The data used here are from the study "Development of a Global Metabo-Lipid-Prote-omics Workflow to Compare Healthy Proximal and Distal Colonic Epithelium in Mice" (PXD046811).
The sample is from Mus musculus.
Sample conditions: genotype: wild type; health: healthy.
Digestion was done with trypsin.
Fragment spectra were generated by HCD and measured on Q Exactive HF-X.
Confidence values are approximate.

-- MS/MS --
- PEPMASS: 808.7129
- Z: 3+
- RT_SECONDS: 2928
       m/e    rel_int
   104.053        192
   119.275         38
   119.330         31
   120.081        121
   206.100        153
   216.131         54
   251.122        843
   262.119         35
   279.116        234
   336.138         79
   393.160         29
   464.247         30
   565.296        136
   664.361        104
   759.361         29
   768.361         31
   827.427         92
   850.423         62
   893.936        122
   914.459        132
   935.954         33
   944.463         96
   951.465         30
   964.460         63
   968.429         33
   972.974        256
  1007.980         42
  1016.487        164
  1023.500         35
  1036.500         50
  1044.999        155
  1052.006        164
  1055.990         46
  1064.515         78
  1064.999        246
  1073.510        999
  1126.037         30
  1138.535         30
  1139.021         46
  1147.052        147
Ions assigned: 104.053 is immonium M, 120.081 is immonium F, 251.122 is a2, 262.119 is internal FGG, 279.116 is b2, 336.138 is b3, 393.160 is b4, 464.247 is y4, 565.296 is y5, 664.361 is y6, 827.427 is y7, 850.423 is y15 2+, 893.936 is y16 2+, 914.459 is y8, 935.954 is y17-NH3 2+, 944.463 is y17 2+, 964.460 is y18-NH3 2+, 968.429 is b10, 972.974 is y18 2+, 1007.980 is y19-NH3 2+, 1016.487 is y19 2+, 1044.999 is y20 2+, 1064.515 is y21-H2O 2+, 1064.999 is y21-NH3 2+, 1073.510 is y21 2+, 1138.535 is y22-NH3 2+, 1147.052 is y22 2+
Peptide candidates:
- MFGGSGTSSRPSSNR(cit)SYVTTSTR: 0.85
- other: 0.15
Formula: C98H158N32O38S
Intensity explained: 86%
Backbone bonds with an ion: 14 of 22
Protein match: Vimentin (Vim, P20152)
Residues: 14-36
Taxon: Mus musculus
Order not fixed by the main ion series: S9-R10, P11-R15, T20-R23